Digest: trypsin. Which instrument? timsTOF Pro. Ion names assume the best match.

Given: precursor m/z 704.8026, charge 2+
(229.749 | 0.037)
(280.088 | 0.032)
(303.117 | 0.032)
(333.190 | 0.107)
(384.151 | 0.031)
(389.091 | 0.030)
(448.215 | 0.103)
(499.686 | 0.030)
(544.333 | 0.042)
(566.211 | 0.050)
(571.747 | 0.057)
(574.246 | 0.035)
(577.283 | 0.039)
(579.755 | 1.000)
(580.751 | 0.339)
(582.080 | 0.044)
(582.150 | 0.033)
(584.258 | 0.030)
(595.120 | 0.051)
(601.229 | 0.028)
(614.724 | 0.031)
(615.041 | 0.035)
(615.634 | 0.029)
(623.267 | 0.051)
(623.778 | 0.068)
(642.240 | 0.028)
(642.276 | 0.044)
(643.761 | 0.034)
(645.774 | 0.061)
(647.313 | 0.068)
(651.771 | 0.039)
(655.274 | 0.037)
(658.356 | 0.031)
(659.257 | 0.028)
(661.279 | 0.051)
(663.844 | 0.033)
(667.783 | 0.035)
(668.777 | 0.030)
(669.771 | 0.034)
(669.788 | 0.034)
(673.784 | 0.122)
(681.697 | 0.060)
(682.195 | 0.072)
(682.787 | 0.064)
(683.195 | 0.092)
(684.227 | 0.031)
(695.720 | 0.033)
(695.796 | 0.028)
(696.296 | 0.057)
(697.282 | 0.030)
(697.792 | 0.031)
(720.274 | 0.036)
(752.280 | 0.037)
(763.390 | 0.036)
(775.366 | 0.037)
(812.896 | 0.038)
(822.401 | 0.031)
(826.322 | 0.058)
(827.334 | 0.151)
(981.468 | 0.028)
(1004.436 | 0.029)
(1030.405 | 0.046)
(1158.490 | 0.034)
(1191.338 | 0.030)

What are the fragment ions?
y10(2+) at 579.755, y2 at 333.190, y3 at 448.215, y5 at 647.313, p-NH3(2+) at 696.296, y11(2+) at 623.267, y6 at 775.366, y10 at 1158.490, y8 at 1004.436, p-H2O(2+) at 695.796

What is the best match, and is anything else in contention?
YSPGDNQAQDWK (confidence 99%)